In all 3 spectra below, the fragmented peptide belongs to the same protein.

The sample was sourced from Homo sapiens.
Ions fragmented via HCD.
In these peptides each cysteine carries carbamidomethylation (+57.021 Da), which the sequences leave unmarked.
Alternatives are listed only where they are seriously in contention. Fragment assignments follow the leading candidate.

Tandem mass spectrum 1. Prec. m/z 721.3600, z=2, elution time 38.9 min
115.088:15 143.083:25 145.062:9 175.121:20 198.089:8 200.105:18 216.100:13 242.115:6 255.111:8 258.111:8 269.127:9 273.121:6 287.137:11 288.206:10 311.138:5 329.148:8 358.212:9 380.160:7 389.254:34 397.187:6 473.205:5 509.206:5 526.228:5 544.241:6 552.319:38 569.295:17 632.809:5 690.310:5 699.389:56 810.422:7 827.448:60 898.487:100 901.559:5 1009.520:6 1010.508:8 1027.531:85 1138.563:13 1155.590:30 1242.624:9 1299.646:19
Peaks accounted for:
y1 +R 175.121
y2 +L 288.206
y3 +T 389.254
y4 +Y 552.319
y5 +F 699.389
y6 +Q 827.448
y7 +A 898.487
y8 +E 1027.531
y9 +Q 1155.590
y10 +S 1242.624
y11 +G 1299.646
b2 +AA 143.083
b3 +G 200.105
b4 +S 287.137
b6 +QE 544.241
y6-NH3 810.422
y8-H2O 1009.520
y8-NH3 1010.508
y9-NH3 1138.563
y9-H2O 2+ 569.295
b4-H2O 269.127
b5-H2O 397.187
b6-H2O 526.228
a2 115.088
internal GS 145.062
internal SQ-H2O 198.089
internal SQ 216.100
internal GSQ-H2O 255.111
internal QE 258.111
internal GSQ 273.121
internal QEA-H2O 311.138
internal QEA 329.148
Rank 1: AAGSQEAQFYTLR
Certainty: 99%

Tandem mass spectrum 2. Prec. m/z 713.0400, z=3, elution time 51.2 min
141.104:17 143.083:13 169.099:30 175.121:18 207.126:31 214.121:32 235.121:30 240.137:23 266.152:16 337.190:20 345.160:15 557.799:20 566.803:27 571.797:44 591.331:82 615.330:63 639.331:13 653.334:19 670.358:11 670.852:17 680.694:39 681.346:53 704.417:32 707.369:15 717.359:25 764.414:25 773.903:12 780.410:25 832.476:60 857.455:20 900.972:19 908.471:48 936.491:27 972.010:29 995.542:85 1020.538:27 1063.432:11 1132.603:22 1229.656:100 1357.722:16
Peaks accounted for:
y1 +R 175.121
y5 591.331
y6 +L 704.417
y7 +Q 832.476
y8 +Y 995.542
y9 +H 1132.603
y9 2+ 566.803
y10 +P 1229.656
y10 2+ 615.330
y11 +Q 1357.722
y13 2+ +AV 764.414
y14 2+ +W 857.455
y15 2+ +S 900.972
y16 2+ +A 936.491
y17 2+ +A 972.010
y18 2+ +P 1020.538
y18 3+ 680.694
b3 +PPA 266.152
b4 +A 337.190
b7 +SWA 681.346
b8 +V 780.410
b9 +Q 908.471
b11 2+ +PH 571.797
b12 2+ +Y 653.334
b13 2+ +Q 717.359
b14 2+ +L 773.903
y9-H2O 2+ 557.799
y11-H2O 2+ 670.358
y11-NH3 2+ 670.852
p-NH3 3+ 707.369
internal PA-CO 141.104
internal AA 143.083
internal PA 169.099
internal PH-CO 207.126
internal PH 235.121
internal PAA 240.137
internal ASW 345.160
internal PHYQL 639.331
Rank 1: PPAASWAVQPHYQLPTAFR
Certainty: 99%

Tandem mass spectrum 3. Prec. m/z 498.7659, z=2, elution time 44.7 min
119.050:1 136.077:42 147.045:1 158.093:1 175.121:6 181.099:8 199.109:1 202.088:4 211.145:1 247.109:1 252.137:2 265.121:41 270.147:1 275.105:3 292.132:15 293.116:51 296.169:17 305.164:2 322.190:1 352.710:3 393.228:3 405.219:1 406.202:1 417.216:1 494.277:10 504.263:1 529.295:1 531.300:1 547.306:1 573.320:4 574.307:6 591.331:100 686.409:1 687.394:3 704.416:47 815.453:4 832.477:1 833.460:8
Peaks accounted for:
y1 +R 175.121
y2 +F 322.190
y3 +A 393.228
y4 +T 494.277
y5 +P 591.331
y5 2+ 296.169
y6 +L 704.416
y6 2+ 352.710
y7 +Q[Deamidated] 833.460
b2 +YQ[Deamidated] 293.116
b3 +L 406.202
y1-NH3 158.093
y2-NH3 305.164
y5-H2O 573.320
y5-NH3 574.307
y6-H2O 686.409
y6-NH3 687.394
y7-H2O 815.453
b2-H2O 275.105
a2 265.121
internal PT-H2O 181.099
internal PT 199.109
internal LP 211.145
internal PTA-H2O 252.137
internal PTA 270.147
internal PTAF 417.216
immonium Y 136.077
Rank 1: YQ[Deamidated]LPTAFR
Certainty: 98%

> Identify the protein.
Xaa-Arg dipeptidase (PM20D2, Q8IYS1).

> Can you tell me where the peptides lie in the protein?
PPAASWAVQPHYQLPTAFR (70-88), YQLPTAFR (81-88), AAGSQEAQFYTLR (384-396).

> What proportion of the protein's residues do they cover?
Residue count: 32 covered of 436 total (7%).